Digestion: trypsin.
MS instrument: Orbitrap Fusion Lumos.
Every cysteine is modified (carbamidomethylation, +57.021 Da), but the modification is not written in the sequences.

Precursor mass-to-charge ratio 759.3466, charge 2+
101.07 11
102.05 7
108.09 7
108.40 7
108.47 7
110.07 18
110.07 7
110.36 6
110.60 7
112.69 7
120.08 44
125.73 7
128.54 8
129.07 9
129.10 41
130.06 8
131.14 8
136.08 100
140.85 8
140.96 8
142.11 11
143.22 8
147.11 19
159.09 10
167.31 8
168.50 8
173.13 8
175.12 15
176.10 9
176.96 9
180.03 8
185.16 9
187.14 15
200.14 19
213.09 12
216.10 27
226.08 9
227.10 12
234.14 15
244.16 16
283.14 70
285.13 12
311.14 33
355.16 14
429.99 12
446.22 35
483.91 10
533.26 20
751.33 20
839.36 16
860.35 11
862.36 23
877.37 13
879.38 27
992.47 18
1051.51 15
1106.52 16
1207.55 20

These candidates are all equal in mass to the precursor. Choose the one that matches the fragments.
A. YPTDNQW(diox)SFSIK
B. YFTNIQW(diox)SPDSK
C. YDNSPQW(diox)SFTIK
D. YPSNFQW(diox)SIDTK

Result: B, YFTNIQW(diox)SPDSK. Matches (b and y ions) = 1 for A, 10 for B, 1 for C and 1 for D.

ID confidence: 0.90
Labelled peaks: 101.07 immonium Q, 120.08 immonium F, 129.10 y1-18, 136.08 immonium Y, 147.11 y1, 159.09 immonium W, 213.09 int. PD, 216.10 int. TN, 234.14 y2, 283.14 a2, 311.14 b2, 446.22 y4, 533.26 y5, 751.33 y6, 862.36 y7-17, 879.38 y7, 992.47 y8, 1106.52 y9, 1207.55 y10